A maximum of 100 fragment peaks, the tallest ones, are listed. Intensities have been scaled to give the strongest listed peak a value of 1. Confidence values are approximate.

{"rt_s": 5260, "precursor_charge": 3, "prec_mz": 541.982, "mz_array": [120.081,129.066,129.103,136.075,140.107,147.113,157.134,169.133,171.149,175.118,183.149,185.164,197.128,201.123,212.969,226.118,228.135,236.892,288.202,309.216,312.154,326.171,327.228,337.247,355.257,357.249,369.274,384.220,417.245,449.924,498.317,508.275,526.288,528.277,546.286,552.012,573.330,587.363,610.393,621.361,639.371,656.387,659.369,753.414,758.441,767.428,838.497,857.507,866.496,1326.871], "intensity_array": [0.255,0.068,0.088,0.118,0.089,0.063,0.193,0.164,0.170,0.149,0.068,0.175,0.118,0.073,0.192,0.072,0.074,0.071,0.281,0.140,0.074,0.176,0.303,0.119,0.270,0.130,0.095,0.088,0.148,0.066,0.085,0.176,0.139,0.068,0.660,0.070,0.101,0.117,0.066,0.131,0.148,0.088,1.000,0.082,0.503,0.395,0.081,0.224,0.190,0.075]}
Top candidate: LPVESIQVVLEELR
Conf.: very strong, 99%
Modified residues: none; Molecular formula: C73H126N18O23; Calculated monoisotopic mass: 1622.9243 Da; Intensity explained: 59%; Bonds covered: 9 of 13; Source protein: Vacuolar protein-sorting-associated protein 25 (VPS25, Q5E9A6); Position in protein: 69-82; Protein's organism: Bos taurus; Precursor neutral mass: 1622.924 Da
Annotated peaks: 169.133 int PV-CO | 175.118 y1 | 183.149 a2 | 197.128 int PV | 201.123 int SI | 228.135 int QV | 288.202 y2 | 326.171 int PVE | 417.245 y3 | 508.275 b5-H2O | 526.288 b5 | 528.277 y4-H2O | 546.286 y4 | 621.361 b6-H2O | 639.371 b6 | 659.369 y5 | 758.441 y6 | 767.428 b7 | 838.497 a8 | 857.507 y7 | 866.496 b8

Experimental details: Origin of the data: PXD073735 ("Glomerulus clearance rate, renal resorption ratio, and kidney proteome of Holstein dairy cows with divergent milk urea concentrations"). The sample originates from Bos taurus. The sample: strain: German Holstein; material: kidney cortex and medulla; medium: total mixed ration, 15% crude protein. The sample was digested using trypsin. Instrument: Q Exactive HF.